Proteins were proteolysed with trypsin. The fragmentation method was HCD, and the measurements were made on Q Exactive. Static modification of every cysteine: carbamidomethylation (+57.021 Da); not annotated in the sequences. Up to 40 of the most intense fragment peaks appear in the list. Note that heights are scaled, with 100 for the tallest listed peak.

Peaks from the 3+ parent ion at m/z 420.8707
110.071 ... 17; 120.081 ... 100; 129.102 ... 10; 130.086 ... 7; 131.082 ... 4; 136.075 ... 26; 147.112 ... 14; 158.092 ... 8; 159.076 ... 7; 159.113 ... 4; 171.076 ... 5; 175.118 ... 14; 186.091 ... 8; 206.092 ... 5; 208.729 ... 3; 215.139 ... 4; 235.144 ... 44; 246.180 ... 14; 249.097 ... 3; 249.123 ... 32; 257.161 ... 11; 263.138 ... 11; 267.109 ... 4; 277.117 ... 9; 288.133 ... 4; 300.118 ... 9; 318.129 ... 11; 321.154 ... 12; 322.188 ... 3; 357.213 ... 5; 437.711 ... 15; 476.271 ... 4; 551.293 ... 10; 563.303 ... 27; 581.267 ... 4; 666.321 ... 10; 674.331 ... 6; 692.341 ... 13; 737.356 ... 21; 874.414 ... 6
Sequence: VSAEHADTFQR (0.99)
Molecular formula: C53H81N17O19
Bond coverage: 6 of 10
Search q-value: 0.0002
Residues whose order the peaks leave open: S2-E4, T8-Q10
Fragment matches:
- 110.071: imm. H
- 120.081: imm. F
- 158.092: y1-17
- 159.113: a2
- 175.118: y1
- 437.711: y7(2+)
- 551.293: y4
- 581.267: y10(2+)
- 666.321: y5
- 737.356: y6
- 874.414: y7